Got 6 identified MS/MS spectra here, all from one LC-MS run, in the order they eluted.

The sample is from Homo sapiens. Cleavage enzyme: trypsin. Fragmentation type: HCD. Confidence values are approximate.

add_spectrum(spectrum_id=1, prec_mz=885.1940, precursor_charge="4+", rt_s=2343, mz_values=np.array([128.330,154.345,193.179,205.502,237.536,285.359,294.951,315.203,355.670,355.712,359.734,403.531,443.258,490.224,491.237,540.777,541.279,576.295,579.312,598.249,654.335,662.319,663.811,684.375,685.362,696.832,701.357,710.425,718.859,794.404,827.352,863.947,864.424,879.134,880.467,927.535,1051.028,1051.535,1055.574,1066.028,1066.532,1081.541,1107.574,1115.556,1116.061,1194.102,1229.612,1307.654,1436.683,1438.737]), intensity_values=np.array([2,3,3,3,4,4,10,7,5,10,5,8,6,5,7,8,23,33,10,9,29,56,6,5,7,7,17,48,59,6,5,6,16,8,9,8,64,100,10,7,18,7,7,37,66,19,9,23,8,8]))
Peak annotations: y3+ at 315.20 | y4+ at 443.26 | y7+ at 710.43 | y7++ at 355.71 | y11++ at 541.28 | y13+ at 1307.65 | y13++ at 654.34 | y17++ at 880.47 | y20++ at 1051.03 | y21++ at 1107.57 | b10++ at 540.78 | b11++ at 576.30 | b13++ at 662.32 | b14++ at 718.86 | b20++ at 1066.03 | b21++ at 1115.56 | int PEADGQ at 598.25 | y20++ 13C at 1051.54 | b20++ 13C at 1066.53 | b21++ 13C at 1116.06
ID: RPGQAQALEEAGDLPEDPQKVPEADGQPAVQPAK with an M+1 precursor
Confidence: 90%
Neutral mass: 3536.747 Da (M+1 peak)

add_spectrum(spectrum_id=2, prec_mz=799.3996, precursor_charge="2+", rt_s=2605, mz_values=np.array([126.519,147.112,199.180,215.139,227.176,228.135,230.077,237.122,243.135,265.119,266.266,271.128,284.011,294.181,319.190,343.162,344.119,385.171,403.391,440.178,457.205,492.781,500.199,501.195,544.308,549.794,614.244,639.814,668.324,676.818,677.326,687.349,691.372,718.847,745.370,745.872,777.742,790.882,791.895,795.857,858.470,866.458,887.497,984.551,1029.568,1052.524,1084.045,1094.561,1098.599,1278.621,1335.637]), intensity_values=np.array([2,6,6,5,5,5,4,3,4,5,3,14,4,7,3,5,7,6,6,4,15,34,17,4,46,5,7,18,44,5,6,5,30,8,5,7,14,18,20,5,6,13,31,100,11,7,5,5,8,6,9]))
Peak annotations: y1+ at 147.11 | y5+ at 544.31 | y6+ at 691.37 | y8+ at 887.50 | y9+ at 984.55 | y9++ at 492.78 | y10+ at 1098.60 | y10++ at 549.79 | b2+ at 271.13 | b3+ at 385.17 | b4+ at 500.20 | b5+ at 614.24 | a2+ at 243.14 | p-NH3++ at 790.88 | int IN at 228.14 | int ND at 230.08 | int PPV at 294.18 | int IND at 343.16 | int NDN at 344.12 | int INDN at 457.21
ID: [Acetyl]-DINDNPPVFPATQK
Confidence: 90%
Mass error: +3.9 ppm; Neutral mass: 1596.785 Da

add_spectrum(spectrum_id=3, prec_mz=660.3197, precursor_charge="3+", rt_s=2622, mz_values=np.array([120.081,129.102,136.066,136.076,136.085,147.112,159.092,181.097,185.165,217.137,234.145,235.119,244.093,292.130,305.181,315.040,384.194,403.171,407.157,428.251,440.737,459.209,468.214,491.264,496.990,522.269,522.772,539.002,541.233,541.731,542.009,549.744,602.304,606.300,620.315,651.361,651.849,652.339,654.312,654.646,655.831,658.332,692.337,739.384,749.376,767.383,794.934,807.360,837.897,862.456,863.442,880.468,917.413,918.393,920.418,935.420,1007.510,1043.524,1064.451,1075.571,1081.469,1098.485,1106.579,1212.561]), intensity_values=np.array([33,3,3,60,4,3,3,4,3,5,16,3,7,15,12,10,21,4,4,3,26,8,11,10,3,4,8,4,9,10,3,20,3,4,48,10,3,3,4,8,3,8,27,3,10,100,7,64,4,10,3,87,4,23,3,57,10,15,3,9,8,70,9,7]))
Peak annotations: y1+ at 147.11 | y2+ at 234.15 | y3+ at 305.18 | y4+ at 491.26 | y6+ at 692.34 | y7+ at 807.36 | y8+ at 935.42 | y8++ at 468.21 | y9+ at 1098.49 | y9++ at 549.74 | b2+ at 235.12 | b6+ at 620.32 | b7+ at 767.38 | b7++ at 384.19 | b8+ at 880.47 | b8++ at 440.74 | b9+ at 1043.52 | b9++ at 522.27 | y1-H2O+ at 129.10 | y8-H2O+ at 917.41 | y8-NH3+ at 918.39 | y8-H2O++ at 459.21 | y9-NH3++ at 541.23 | b6-H2O+ at 602.30 | b7-H2O+ at 749.38 | b8-H2O+ at 862.46 | b8-NH3+ at 863.44 | a7+ at 739.38 | p-NH3+++ at 654.31 | int QD at 244.09 | int YQ at 292.13 | int YQD at 407.16 | F immonium at 120.08 | Y immonium at 136.08 | W immonium at 159.09 | b9++ 13C at 522.77 | y9-NH3++ 13C at 541.73 | p-NH3+++ 13C at 654.65
ID: HPVTGQFLYQDSNWASK with an M+1 precursor
Confidence: 90%
Neutral mass: 1977.937 Da (M+1 peak)

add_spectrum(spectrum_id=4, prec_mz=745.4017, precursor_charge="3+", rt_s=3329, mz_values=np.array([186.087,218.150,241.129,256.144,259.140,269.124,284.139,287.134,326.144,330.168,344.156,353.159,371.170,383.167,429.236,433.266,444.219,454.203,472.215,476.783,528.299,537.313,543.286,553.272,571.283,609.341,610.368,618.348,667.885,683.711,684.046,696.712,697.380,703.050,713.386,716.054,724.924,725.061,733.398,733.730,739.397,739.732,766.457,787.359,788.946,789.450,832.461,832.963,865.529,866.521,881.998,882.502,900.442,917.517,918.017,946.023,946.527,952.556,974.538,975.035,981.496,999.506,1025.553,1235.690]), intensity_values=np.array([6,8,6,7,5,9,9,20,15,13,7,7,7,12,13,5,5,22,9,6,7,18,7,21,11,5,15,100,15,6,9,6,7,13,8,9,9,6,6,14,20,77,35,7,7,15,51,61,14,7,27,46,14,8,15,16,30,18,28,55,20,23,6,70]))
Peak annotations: y2+ at 218.15 | y6+ at 610.37 | y8+ at 766.46 | y9+ at 865.53 | y9++ at 433.27 | y10+ at 952.56 | y10++ at 476.78 | y12+ at 1235.69 | y12++ at 618.35 | y13++ at 667.89 | y15++ at 788.95 | y16++ at 832.46 | y17++ at 882.00 | y18++ at 917.52 | y19++ at 946.02 | y20++ at 974.54 | y21+++ at 683.71 | b3+ at 186.09 | b4+ at 287.13 | b5+ at 344.16 | b7+ at 472.22 | b8+ at 571.28 | b10+ at 787.36 | b11+ at 900.44 | b12+ at 999.51 | y12-H2O++ at 609.34 | b4-H2O+ at 269.12 | b5-H2O+ at 326.14 | b6-H2O+ at 383.17 | b7-H2O+ at 454.20 | b8-H2O+ at 553.27 | b12-H2O+ at 981.50 | a4+ at 259.14 | a7+ at 444.22 | a8+ at 543.29 | p-H2O+++ at 739.40 | p-NH3+++ at 739.73 | int PW-CO at 256.14 | int PW at 284.14 | int SEL at 330.17 | int PWS-H2O at 353.16 | int PWS at 371.17 | int VSEL at 429.24 | y21+++ 13C at 684.05 | y16++ 13C at 832.96 | y17++ 13C at 882.50 | y18++ 13C at 918.02 | y19++ 13C at 946.53 | y20++ 13C at 975.04
ID: AGGTGGAVSELVPWSVGVGHVVAK
Confidence: 99%
Mass error: -1.0 ppm; Neutral mass: 2233.183 Da

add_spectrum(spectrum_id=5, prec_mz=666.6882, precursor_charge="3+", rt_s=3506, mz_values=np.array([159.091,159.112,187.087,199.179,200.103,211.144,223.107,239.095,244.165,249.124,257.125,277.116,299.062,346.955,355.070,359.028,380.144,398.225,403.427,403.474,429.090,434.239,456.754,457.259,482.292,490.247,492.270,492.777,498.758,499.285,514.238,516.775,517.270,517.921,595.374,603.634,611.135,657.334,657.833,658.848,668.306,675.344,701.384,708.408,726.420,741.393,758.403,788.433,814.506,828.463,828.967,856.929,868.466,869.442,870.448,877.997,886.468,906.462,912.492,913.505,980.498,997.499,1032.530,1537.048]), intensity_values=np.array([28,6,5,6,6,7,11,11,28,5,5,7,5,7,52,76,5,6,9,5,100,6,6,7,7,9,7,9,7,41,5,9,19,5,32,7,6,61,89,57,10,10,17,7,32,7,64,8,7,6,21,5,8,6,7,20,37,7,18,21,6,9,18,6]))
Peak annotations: y2+ at 244.17 | y5+ at 499.29 | y7+ at 701.38 | y8+ at 758.40 | y9+ at 886.47 | b2+ at 211.14 | b5+ at 482.29 | b6+ at 595.37 | b7+ at 726.42 | b8+ at 912.49 | y9-H2O+ at 868.47 | y9-NH3+ at 869.44 | y10-NH3+ at 997.50 | y10-H2O++ at 498.76 | b7-H2O+ at 708.41 | int WAQQ at 514.24 | W immonium at 159.09 | y9-NH3+ 13C at 870.45
ID: PLLTGLMWAQQGTTPGTPK with an M+1 precursor
Confidence: 90%
Neutral mass: 1997.043 Da (M+1 peak)

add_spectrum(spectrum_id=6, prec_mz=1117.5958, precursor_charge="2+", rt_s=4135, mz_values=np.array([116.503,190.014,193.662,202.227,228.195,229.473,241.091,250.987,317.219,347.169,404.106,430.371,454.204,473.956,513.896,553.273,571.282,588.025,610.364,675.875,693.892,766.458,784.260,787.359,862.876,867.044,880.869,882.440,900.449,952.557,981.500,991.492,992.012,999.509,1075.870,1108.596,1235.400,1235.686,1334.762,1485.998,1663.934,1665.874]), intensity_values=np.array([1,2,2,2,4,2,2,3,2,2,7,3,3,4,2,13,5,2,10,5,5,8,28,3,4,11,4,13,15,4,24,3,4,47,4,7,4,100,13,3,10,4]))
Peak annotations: y3+ at 317.22 | y6+ at 610.36 | y8+ at 766.46 | y10+ at 952.56 | y12+ at 1235.69 | y13+ at 1334.76 | y16+ at 1663.93 | b8+ at 571.28 | b10+ at 787.36 | b11+ at 900.45 | b12+ at 999.51 | b7-H2O+ at 454.20 | b8-H2O+ at 553.27 | b11-H2O+ at 882.44 | b12-H2O+ at 981.50 | p-H2O++ at 1108.60
ID: AGGTGGAVSELVPWSVGVGHVVAK
Confidence: 90%
Mass error: -3.8 ppm; Neutral mass: 2233.177 Da